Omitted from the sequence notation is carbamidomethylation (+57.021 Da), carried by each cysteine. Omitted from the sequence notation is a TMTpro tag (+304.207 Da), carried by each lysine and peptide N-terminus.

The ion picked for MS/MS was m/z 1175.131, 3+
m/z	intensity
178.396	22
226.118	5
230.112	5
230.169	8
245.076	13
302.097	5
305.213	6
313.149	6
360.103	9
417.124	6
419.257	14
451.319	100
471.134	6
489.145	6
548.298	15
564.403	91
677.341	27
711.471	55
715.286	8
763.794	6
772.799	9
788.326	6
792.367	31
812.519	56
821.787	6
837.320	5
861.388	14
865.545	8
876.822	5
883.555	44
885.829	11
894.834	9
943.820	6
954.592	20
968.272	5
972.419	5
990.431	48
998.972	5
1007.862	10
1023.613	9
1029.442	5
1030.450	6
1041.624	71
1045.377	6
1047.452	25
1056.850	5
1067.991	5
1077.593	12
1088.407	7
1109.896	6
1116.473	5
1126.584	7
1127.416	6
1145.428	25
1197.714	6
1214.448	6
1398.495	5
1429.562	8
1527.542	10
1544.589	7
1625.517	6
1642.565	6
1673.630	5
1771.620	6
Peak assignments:
- y1, 451.32
- y2, 564.40
- y3, 711.47
- y4, 812.52
- y5, 883.56
- y6, 954.59
- y7, 1041.62
- y9, 1197.71
- b1, 419.26
- b2, 548.30
- b3, 677.34
- b4, 792.37
- b6, 1088.41
- b7, 1145.43
- y5-H2O, 865.55
- y7-H2O, 1023.61
- b5-H3PO4, 861.39
- b6-H3PO4, 990.43
- b7-H3PO4, 1047.45
- b7-H2O, 1127.42
- b8-H3PO4, 1214.45
- b11-H3PO4, 1625.52
- internal SAA, 230.11
- internal ED, 245.08
- internal EDG, 302.10
- internal DED, 360.10
- internal DEDG, 417.12
- internal DEDE, 489.15
- whole tag, 305.21
First choice: NEEDS[+79.9663]EGS[+79.9663]S[+79.9663]DEDEDEDGVSAATFLK
Certainty: 99%
Formula: C122[13C]14H212N29[15N]4O69P3
Calculated monoisotopic mass: 3522.3659 Da
Share of listed intensity explained: 75%
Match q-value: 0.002

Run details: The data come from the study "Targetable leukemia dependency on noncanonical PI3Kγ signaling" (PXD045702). The analysed material came from Homo sapiens. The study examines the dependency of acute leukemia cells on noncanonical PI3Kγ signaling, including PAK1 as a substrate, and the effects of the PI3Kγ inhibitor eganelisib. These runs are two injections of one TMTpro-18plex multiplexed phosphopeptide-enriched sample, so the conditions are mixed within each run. Sample conditions: extract: phosphopeptide enrichment (Fe-NTA). Digestion of the proteins employed trypsin. Measured on Orbitrap Fusion Lumos (HCD).